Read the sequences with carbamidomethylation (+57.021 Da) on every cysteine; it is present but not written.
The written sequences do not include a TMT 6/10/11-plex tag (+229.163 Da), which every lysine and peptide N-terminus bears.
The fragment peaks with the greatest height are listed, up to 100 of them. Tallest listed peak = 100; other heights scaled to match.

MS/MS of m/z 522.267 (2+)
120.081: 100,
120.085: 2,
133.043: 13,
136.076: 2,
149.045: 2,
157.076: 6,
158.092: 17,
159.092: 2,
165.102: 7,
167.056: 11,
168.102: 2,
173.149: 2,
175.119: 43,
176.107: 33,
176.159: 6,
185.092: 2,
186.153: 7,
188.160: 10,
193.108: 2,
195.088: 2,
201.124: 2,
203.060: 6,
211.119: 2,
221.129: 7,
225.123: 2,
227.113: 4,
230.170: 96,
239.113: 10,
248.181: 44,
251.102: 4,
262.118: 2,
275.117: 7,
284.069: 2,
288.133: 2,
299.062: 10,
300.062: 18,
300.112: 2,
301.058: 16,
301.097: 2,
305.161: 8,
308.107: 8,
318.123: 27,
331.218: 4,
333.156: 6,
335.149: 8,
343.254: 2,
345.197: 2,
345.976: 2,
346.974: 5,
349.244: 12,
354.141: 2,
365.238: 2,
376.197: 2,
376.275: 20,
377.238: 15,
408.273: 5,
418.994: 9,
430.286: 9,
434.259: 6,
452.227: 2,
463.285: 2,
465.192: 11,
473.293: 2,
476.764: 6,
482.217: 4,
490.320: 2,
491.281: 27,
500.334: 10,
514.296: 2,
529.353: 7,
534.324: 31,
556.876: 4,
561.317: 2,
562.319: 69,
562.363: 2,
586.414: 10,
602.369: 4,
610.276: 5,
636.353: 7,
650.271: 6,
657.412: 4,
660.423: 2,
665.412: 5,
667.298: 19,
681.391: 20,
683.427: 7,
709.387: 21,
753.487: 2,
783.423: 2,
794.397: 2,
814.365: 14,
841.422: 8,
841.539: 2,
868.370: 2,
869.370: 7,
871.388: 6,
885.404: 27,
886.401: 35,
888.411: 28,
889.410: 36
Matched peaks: 120.081 -> immonium F, 133.043 -> immonium C(cam), 158.092 -> y1-NH3, 175.119 -> y1, 230.170 -> cleaved tag, 318.123 -> y2-NH3, 333.156 -> int GGAF, 335.149 -> y2, 349.244 -> a1, 377.238 -> b1, 434.259 -> b2, 463.285 -> a3, 465.192 -> y3-NH3, 482.217 -> y3, 491.281 -> b3, 534.324 -> a4, 562.319 -> b4, 610.276 -> y5, 650.271 -> y6-NH3, 667.298 -> y6, 681.391 -> a5, 709.387 -> b5
Best hit: FGGAFCR
Assignment confidence: 99%
Modified residues: only the fixed ones; Elemental formula: C44[13C]4H71N12[15N]O11S; Monoisotopic mass: 1042.5221 Da; Backbone bonds with an ion: 6 of 6; From protein: Transcriptional regulator protein Pur-beta (PURB, Q96QR8); Residues: 268-274; Neutral mass: 1042.519 Da; Order not shown by the fragments: none

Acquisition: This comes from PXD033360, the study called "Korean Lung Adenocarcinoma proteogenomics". Sample origin: Homo sapiens. Sample conditions: material: lung tissue; clinical group: never-smoker lung adenocarcinoma without EGFR or ALK alteration; extract: tryptic peptides, high-pH reversed-phase fraction, global proteome; fraction: 15. Protease: trypsin. Which instrument and fragmentation? Q Exactive and HCD.